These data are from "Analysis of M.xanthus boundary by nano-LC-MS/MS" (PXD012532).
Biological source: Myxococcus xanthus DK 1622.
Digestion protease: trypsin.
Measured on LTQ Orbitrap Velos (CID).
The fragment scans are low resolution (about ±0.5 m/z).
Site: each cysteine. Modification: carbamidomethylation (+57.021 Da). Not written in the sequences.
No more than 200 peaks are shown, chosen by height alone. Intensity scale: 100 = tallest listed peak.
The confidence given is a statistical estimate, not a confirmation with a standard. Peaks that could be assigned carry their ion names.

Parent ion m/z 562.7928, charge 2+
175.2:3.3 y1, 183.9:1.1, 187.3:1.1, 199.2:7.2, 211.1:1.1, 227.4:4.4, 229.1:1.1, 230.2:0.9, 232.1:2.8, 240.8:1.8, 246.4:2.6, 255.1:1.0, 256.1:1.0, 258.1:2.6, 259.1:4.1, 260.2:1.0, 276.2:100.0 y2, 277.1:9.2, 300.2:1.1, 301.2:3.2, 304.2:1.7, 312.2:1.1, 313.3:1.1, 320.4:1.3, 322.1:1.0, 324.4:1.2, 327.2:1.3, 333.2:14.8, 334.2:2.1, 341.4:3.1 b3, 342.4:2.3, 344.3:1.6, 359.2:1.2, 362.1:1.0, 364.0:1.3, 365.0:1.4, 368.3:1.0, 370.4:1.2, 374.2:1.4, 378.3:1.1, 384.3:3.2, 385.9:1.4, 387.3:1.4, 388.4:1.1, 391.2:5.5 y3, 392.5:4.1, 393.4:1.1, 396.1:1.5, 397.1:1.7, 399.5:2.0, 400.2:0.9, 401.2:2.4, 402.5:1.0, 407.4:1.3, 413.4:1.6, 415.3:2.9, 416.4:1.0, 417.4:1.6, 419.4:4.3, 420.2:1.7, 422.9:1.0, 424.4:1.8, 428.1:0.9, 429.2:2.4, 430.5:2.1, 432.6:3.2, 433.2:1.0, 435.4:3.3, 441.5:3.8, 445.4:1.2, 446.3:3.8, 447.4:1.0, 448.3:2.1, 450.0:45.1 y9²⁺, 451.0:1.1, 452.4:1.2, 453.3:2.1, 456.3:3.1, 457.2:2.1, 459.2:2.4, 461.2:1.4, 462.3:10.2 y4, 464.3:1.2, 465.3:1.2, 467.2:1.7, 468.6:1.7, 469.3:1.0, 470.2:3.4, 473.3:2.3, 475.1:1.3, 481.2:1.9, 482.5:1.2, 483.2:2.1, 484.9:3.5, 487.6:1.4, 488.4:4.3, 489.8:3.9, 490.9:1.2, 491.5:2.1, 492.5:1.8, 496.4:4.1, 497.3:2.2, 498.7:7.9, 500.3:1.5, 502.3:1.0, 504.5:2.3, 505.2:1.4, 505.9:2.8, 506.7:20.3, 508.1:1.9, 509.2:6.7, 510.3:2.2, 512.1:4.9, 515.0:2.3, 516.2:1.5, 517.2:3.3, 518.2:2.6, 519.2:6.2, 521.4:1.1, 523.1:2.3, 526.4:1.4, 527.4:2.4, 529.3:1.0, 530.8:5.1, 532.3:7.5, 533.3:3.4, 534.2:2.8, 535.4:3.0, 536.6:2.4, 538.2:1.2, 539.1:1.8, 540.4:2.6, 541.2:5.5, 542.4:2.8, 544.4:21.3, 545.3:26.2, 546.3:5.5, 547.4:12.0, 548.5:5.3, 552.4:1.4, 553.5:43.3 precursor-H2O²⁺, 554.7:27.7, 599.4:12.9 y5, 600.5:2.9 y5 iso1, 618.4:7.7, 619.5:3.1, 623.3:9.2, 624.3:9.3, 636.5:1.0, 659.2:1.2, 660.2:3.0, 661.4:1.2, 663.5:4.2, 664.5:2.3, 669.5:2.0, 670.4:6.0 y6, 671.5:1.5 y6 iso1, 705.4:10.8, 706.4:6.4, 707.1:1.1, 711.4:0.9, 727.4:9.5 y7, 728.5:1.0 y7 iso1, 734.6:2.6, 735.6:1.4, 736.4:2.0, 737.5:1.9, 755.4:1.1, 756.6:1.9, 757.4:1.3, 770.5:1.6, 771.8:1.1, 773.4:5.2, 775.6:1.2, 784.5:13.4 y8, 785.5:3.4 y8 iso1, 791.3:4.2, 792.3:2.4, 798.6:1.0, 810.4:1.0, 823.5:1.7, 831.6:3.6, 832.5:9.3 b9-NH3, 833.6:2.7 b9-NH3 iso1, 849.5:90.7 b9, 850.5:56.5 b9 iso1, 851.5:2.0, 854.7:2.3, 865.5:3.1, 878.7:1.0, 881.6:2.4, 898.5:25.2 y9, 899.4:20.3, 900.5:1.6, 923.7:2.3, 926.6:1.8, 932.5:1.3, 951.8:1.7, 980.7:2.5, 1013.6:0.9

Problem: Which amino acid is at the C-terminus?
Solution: Arginine (R).

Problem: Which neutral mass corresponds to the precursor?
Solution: It is 1123.571 Da, since (m/z − 1.00728) × 2 gives that value.

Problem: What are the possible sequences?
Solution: ILNGGAHADTR, 99%